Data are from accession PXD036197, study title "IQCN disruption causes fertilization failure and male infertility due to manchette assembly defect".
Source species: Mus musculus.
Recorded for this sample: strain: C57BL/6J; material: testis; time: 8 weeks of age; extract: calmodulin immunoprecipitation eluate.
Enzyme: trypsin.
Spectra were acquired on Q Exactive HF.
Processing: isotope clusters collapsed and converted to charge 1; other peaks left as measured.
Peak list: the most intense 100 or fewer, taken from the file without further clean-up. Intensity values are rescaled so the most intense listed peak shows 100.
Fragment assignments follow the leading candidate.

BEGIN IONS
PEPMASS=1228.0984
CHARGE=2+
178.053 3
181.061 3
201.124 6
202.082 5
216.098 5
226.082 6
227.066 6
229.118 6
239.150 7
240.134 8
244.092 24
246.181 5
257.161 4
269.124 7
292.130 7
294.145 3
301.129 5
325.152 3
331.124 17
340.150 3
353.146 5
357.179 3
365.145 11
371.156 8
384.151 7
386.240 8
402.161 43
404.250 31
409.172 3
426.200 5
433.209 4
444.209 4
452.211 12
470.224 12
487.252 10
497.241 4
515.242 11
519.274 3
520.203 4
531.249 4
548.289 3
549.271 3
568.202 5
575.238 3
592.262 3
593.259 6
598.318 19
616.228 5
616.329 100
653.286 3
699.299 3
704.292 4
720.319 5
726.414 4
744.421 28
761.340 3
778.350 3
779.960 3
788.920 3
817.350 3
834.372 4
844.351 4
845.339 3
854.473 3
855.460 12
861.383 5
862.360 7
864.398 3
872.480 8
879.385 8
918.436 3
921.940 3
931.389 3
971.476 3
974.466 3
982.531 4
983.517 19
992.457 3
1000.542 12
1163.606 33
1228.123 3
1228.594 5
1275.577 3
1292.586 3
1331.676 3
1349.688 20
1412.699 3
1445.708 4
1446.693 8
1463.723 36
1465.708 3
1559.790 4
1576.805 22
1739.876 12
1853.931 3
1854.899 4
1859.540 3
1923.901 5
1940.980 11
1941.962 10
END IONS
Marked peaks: 246.18 (y2); 404.25 (y4); 519.27 (y5); 616.33 (y6); 744.42 (y7); 872.48 (y8); 1000.54 (y9); 1163.61 (y10); 1349.69 (y11); 1463.72 (y12); 1576.81 (y13); 788.92 (y13^2); 1739.88 (y14); 1853.93 (y15); 402.16 (b4); 515.24 (b5); 879.39 (b8); 992.46 (b9); 1292.59 (b11); 386.24 (y4-H2O); 598.32 (y6-H2O); 726.41 (y7-H2O); 854.47 (y8-H2O); 855.46 (y8-NH3); 982.53 (y9-H2O); 983.52 (y9-NH3); 1331.68 (y11-H2O); 1445.71 (y12-H2O); 1446.69 (y12-NH3); 1559.79 (y13-NH3); 1923.90 (y16-NH3); 269.12 (b3-H2O); 384.15 (b4-H2O); 497.24 (b5-H2O); 699.30 (b7-NH3); 861.38 (b8-H2O); 862.36 (b8-NH3); 974.47 (b9-H2O); 1275.58 (b11-NH3); 487.25 (a5); 201.12 (internal IS); 202.08 (internal SN); 216.10 (internal SQ); 229.12 (internal DI); 244.09 (internal QD); 257.16 (internal QK); 292.13 (internal YQ); 301.13 (internal NW); 331.12 (internal SQD); 357.18 (internal QDI); 365.15 (internal SNY); 371.16 (internal PDGT); 444.21 (internal SQDI); 470.22 (internal PDGTV)
Top hit: ASQDISNYLNWYQQKPDGTVK (confident)
Modifications: none; Monoisotopic mass: 2454.1816 Da; Error: +0.3 ppm; Matched intensity: 76%; Bond coverage: 15 of 20; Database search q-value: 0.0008; Order not shown by the fragments: A1-D4, G18-T19, V20-K21